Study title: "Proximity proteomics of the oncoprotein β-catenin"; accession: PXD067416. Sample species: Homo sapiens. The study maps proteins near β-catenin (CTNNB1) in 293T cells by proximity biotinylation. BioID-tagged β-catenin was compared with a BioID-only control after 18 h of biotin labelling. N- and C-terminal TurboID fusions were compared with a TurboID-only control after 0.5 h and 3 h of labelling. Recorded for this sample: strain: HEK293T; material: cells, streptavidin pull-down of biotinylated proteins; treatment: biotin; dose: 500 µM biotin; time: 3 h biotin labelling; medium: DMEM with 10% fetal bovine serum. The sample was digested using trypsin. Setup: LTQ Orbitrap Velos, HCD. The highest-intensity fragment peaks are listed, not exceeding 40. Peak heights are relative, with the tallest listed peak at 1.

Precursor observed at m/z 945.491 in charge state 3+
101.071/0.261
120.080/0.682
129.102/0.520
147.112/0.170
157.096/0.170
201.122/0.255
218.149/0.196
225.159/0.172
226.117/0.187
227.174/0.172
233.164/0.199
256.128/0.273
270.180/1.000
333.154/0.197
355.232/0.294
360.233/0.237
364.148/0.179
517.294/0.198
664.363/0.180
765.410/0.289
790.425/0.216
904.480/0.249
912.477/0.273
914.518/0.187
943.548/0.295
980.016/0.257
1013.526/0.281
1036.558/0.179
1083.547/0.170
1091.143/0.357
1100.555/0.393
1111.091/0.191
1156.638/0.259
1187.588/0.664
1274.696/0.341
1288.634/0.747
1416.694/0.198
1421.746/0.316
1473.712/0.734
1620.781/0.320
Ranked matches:
1. ATTSTNWILESQNINELKSEINSLK as its M+1 isotope (possible)
Precursor neutral mass: 2833.451 Da (M+1 peak)
Identified fragments:
y1-H2O 129.102
y11 1274.696
b3-H2O 256.128
imm Q 101.071
y17^2+ 980.016
y7 790.425
y18^2+ 1036.558
y1 147.112